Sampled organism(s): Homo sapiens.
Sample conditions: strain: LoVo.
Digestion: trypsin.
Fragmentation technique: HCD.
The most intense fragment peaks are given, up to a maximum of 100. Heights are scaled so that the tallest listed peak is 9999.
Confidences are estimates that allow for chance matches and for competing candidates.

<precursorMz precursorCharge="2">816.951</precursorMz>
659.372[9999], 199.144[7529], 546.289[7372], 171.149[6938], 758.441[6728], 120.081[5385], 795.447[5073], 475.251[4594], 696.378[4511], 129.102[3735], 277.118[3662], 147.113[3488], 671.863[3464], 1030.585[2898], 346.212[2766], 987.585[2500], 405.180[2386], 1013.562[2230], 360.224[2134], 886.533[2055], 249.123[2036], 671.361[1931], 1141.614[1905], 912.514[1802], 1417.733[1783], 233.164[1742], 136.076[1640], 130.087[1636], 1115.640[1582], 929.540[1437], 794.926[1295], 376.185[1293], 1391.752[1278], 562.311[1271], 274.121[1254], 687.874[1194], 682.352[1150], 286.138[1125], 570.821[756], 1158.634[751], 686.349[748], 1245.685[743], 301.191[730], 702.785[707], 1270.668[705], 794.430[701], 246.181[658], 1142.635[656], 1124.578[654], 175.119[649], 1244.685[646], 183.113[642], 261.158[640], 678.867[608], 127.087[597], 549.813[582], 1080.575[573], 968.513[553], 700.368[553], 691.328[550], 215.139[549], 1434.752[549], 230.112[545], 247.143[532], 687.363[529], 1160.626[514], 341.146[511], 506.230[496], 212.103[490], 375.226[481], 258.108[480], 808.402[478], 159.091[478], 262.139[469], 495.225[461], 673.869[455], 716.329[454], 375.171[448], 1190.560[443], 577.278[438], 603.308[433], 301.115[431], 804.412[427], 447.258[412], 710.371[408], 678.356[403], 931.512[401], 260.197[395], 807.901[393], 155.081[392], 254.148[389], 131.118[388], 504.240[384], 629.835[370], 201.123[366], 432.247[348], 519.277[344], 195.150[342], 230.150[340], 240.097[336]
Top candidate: VVFEQTK(+43.01)VIADNVK (98%)
Modified residues: carbamylation on K7
Formula: C73H121N19O23
Theoretical neutral mass: 1631.8883 Da
Intensity explained: 59%
Taxon: Homo sapiens
Neutral mass: 1631.887 Da
Order not fixed by the main ion series: A10-D11
Assigned peaks: imm. F at 120.08, y1-H2O at 129.10, y1-NH3 at 130.09, y1 at 147.11, a2 at 171.15, b2 at 199.14, internal-QT-H2O at 212.10, internal-QT at 230.11, internal-EQ-H2O at 240.10, y2 at 246.18, internal-VF at 247.14, internal-FE-CO at 249.12, internal-EQ at 258.11, internal-FE at 277.12, internal-ADN at 301.12, b3 at 346.21, y3 at 360.22, internal-VFE at 376.19, a4 at 447.26, b4 at 475.25, y5 at 546.29, b10-H2O(2+) at 570.82, b5 at 603.31, y6 at 659.37, b6-H2O at 686.35, y7 at 758.44, y8-NH3 at 912.51, y8 at 929.54, y9-NH3 at 1013.56, y9 at 1030.59, b10-NH3 at 1141.61, y11-NH3 at 1270.67, y12-NH3 at 1417.73, y12 at 1434.75